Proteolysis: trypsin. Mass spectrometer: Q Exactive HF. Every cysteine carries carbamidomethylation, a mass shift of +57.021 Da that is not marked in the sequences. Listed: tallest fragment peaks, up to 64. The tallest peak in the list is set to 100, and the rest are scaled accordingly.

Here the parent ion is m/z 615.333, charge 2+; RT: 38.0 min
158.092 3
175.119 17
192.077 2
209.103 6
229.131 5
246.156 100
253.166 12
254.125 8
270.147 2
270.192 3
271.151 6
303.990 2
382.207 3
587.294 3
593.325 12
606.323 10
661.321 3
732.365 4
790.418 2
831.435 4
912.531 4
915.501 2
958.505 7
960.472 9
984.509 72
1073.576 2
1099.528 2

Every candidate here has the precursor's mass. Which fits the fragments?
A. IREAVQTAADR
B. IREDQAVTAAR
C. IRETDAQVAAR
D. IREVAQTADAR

Answer: D
How many b and y ions does each candidate match? 5 for A, 6 for B, 6 for C and 8 for D.

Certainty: 0.99
Matched peaks: 158.092 = y1-NH3, 175.119 = y1, 229.131 = y2-NH3, 246.156 = y2, 253.166 = b2-NH3, 270.192 = b2, 382.207 = b3-NH3, 606.323 = prec-H2O(2+), 661.321 = y6, 732.365 = y7, 831.435 = y8, 960.472 = y9, 984.509 = b9